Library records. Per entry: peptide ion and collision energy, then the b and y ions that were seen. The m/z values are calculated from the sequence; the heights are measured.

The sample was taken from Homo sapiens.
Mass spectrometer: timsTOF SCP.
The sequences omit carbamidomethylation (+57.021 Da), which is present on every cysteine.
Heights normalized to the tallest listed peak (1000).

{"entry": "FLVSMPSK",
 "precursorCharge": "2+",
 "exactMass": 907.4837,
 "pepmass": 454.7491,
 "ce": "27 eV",
 "mass_to_charge": [261.160, 331.198, 360.228, 447.260, 462.238, 549.270, 648.339, 761.423],
 "abundance": [387, 514, 401, 387, 482, 892, 1000, 410],
 "assignment": ["b2", "y3", "b3", "b4", "y4", "y5", "y6", "y7"]}

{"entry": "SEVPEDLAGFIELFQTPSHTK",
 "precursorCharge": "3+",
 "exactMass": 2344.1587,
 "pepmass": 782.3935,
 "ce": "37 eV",
 "mass_to_charge": [217.082, 316.150, 385.219, 472.251, 473.243, 529.785, 569.304, 594.306, 670.352, 788.412, 798.410, 902.467, 945.479, 966.989, 1015.515, 1045.484, 1058.563, 1065.049, 1187.605],
 "abundance": [729, 894, 902, 402, 74, 565, 303, 967, 795, 1000, 631, 721, 402, 443, 836, 623, 287, 746, 762],
 "assignment": ["b2", "b3", "y3", "y4", "y8²⁺", "y9²⁺", "y5", "y10²⁺", "y6", "y14²⁺", "y7", "y16²⁺", "y8", "y17²⁺", "y18²⁺", "b10", "y9", "y19²⁺", "y10"]}

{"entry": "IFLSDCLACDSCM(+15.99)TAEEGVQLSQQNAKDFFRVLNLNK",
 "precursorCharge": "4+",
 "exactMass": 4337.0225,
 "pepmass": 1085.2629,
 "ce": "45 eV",
 "mass_to_charge": [261.156, 261.160, 374.240, 374.244, 488.283, 601.367, 961.516],
 "abundance": [381, 504, 1000, 779, 672, 823, 867],
 "assignment": ["y2", "b2", "y3", "b3", "y4", "y5", "y16²⁺"]}

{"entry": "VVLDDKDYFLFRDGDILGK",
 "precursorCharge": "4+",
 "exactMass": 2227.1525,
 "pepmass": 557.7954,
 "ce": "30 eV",
 "mass_to_charge": [204.134, 312.228, 317.218, 393.206, 430.302, 437.243, 510.777, 542.282, 545.329, 567.319, 602.351, 640.854, 670.377, 678.348, 717.378, 722.385, 779.899, 785.404, 842.422, 843.946, 873.479, 899.936, 901.460, 948.467, 956.478, 958.973, 1015.515, 1020.547, 1095.536, 1133.631, 1280.700, 1355.688, 1443.763, 1558.790],
 "abundance": [223, 223, 479, 88, 771, 352, 451, 116, 191, 560, 202, 363, 90, 1000, 172, 582, 631, 266, 167, 494, 152, 253, 537, 157, 232, 421, 296, 195, 28, 204, 88, 97, 82, 101],
 "assignment": ["y2", "b3", "y3", "b7²⁺", "y4", "y8²⁺", "y9²⁺", "b5", "y5", "y10²⁺", "y6", "y11²⁺", "b6", "b11²⁺", "y7", "y12²⁺", "y13²⁺", "b7", "b14²⁺", "y14²⁺", "y8", "b15²⁺", "y15²⁺", "b8", "b16²⁺", "y16²⁺", "y17²⁺", "y9", "b9", "y10", "y11", "b11", "y12", "y13"]}

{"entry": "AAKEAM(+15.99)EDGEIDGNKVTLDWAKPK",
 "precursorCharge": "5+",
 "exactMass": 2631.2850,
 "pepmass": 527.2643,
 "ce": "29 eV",
 "mass_to_charge": [244.166, 372.261, 400.219, 429.248, 443.298, 471.256, 629.377, 736.399, 744.404, 792.941],
 "abundance": [747, 1000, 891, 1000, 543, 254, 645, 1000, 739, 645],
 "assignment": ["y2", "y3", "b4", "y7²⁺", "y4", "b5", "y5", "y13²⁺", "y6", "y14²⁺"]}

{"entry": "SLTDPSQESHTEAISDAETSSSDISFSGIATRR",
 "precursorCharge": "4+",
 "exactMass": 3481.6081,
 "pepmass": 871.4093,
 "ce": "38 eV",
 "mass_to_charge": [302.171, 417.198, 541.741, 554.317, 601.283, 655.347, 692.305, 698.863, 742.379, 792.363, 792.902, 857.424, 885.395, 993.972, 1050.514],
 "abundance": [329, 1000, 719, 281, 533, 252, 533, 281, 505, 400, 424, 390, 305, 348, 395],
 "assignment": ["b3", "b4", "b10²⁺", "y10²⁺", "b6", "y12²⁺", "b13²⁺", "y13²⁺", "y14²⁺", "b15²⁺", "y15²⁺", "y16²⁺", "b17²⁺", "y19²⁺", "y20²⁺"]}

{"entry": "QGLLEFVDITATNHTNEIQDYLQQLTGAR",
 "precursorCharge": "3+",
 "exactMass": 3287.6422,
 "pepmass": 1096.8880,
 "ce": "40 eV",
 "mass_to_charge": [299.171, 303.178, 404.225, 412.255, 517.309, 525.291, 541.298, 645.368, 646.833, 688.366, 703.375, 770.394, 773.426, 787.435, 824.918, 886.510, 902.462, 942.460, 999.002, 1015.546, 1049.574, 1063.032, 1087.035, 1137.559, 1164.601, 1251.615, 1292.659, 1322.648, 1374.683],
 "abundance": [1000, 612, 331, 288, 406, 550, 631, 538, 544, 462, 419, 444, 88, 250, 531, 556, 519, 225, 869, 262, 419, 600, 675, 806, 425, 300, 62, 363, 400],
 "assignment": ["b3", "y3", "y4", "b4", "y5", "y9²⁺", "b5", "y6", "y11²⁺", "b6", "y12²⁺", "b14²⁺", "y7", "b7", "y14²⁺", "y8", "b8", "b17²⁺", "b18²⁺", "b9", "y9", "b19²⁺", "y19²⁺", "y20²⁺", "y10", "y22²⁺", "y11", "b23²⁺", "y24²⁺"]}

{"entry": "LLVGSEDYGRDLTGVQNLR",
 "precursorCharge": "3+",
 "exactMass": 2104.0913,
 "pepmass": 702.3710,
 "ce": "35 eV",
 "mass_to_charge": [227.175, 326.244, 383.265, 394.225, 402.246, 450.767, 530.305, 599.340, 603.293, 614.841, 629.373, 686.394, 696.373, 714.367, 753.887, 787.442, 818.408, 852.434, 861.924, 890.435, 900.526, 939.969, 996.511],
 "abundance": [727, 380, 449, 491, 398, 519, 273, 120, 213, 676, 292, 407, 282, 352, 435, 384, 616, 241, 597, 1000, 722, 778, 634],
 "assignment": ["b2", "b3", "b4", "y7²⁺", "y3", "y8²⁺", "y4", "b6", "b11²⁺", "y11²⁺", "y5", "y6", "y12²⁺", "b7", "y13²⁺", "y7", "y14²⁺", "b16²⁺", "y15²⁺", "y16²⁺", "y8", "y17²⁺", "y18²⁺"]}

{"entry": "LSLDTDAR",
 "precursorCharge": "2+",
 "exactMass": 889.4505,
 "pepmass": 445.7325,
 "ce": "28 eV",
 "mass_to_charge": [201.123, 246.156, 361.183, 462.231, 577.258, 690.342, 777.374],
 "abundance": [708, 504, 167, 1000, 380, 588, 560],
 "assignment": ["b2", "y2", "y3", "y4", "y5", "y6", "y7"]}

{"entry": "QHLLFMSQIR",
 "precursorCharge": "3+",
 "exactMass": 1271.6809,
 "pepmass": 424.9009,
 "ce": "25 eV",
 "mass_to_charge": [379.209, 416.262, 492.293, 503.294, 504.289, 634.334],
 "abundance": [795, 504, 547, 820, 367, 1000],
 "assignment": ["b3", "y3", "b4", "y4", "y8²⁺", "y5"]}

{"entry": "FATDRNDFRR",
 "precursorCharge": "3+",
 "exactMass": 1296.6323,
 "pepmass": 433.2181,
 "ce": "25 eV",
 "mass_to_charge": [239.648, 296.148, 297.161, 354.183, 432.233, 478.288, 540.271, 562.268, 575.789, 705.331, 820.358, 967.427],
 "abundance": [645, 401, 132, 771, 822, 452, 1000, 599, 579, 909, 568, 406],
 "assignment": ["y3²⁺", "b5²⁺", "y4²⁺", "y5²⁺", "y6²⁺", "y3", "y8²⁺", "b9²⁺", "y9²⁺", "b6", "b7", "b8"]}

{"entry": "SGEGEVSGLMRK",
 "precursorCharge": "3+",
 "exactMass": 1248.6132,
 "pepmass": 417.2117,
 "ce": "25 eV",
 "mass_to_charge": [274.103, 303.214, 331.125, 346.200, 395.734, 434.254, 460.167, 460.255, 488.766, 547.338, 553.287, 581.798, 604.360, 691.392, 790.460, 976.524],
 "abundance": [827, 993, 925, 797, 662, 609, 805, 504, 466, 646, 504, 790, 970, 1000, 346, 218],
 "assignment": ["b3", "y2", "b4", "y6²⁺", "y7²⁺", "y3", "b5", "y8²⁺", "y9²⁺", "y4", "y10²⁺", "y11²⁺", "y5", "y6", "y7", "y9"]}

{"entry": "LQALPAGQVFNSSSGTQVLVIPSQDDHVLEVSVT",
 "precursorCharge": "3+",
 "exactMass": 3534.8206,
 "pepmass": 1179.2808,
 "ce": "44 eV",
 "mass_to_charge": [306.166, 405.234, 426.271, 534.277, 769.888, 878.509, 1538.770],
 "abundance": [1000, 345, 451, 389, 912, 575, 177],
 "assignment": ["y3", "y4", "b4", "y5", "y14²⁺", "b9", "y14"]}